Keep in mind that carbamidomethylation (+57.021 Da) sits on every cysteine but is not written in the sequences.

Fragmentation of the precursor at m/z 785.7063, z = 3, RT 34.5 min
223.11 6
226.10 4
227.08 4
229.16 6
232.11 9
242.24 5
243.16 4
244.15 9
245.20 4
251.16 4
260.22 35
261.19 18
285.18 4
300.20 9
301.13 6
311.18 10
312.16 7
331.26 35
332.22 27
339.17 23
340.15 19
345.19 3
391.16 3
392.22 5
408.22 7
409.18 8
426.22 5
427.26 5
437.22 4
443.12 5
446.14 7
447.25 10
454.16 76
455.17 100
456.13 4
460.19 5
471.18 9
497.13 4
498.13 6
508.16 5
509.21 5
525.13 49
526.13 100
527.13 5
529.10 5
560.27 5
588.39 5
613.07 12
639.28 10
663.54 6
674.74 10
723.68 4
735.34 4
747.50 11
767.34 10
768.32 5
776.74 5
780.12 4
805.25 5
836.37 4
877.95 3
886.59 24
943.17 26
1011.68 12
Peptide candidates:
#1 DAFHIYDRDEQETFKVEGR	90%
Modified residues: none; Formula: C103H151N29O35; Monoisotopic mass: 2354.0927 Da; Error: +1.8 ppm; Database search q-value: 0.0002; Precursor neutral mass: 2354.097 Da
Fragment assignments: 943.17 y15 2+, 886.59 y14 2+, 1011.68 y16 2+, 674.74 y16 3+, 471.18 b4, 232.11 y2, 460.19 y4, 588.39 y5, 735.34 y6, 836.37 y7

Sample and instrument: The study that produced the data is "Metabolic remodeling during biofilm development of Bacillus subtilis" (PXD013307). Biological source: Bacillus subtilis subsp. subtilis NCIB 3610 = ATCC 6051 = DSM 10. For digestion, trypsin was used. Fragmentation = HCD. The fragment scans are low resolution (about ±0.5 m/z).